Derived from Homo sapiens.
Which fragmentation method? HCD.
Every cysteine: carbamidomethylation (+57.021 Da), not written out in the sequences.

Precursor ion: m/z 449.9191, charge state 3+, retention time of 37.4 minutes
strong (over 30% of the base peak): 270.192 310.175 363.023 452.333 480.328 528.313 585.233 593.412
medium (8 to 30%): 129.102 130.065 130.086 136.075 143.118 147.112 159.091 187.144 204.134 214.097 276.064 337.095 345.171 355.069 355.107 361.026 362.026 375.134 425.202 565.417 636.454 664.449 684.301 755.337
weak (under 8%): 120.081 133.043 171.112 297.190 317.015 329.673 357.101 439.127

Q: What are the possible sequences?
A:
* RLPLLAVCDYK	high

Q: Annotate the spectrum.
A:
129.102,y1-H2O
130.086,y1-NH3
133.043,imm. C(cam)
136.075,imm. Y
143.118,internal AV-CO
147.112,y1
171.112,internal AV
270.192,b2
276.064,internal CD
310.175,y2
375.134,internal VCD
425.202,y3
439.127,internal CDY
452.333,a4
480.328,b4
565.417,a5
585.233,y4
593.412,b5
636.454,a6
664.449,b6
684.301,y5
755.337,y6

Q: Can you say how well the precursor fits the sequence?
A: The calculated m/z is 449.9200, so the error is -1.9 ppm.

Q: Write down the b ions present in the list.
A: b2, b4, b5 and b6.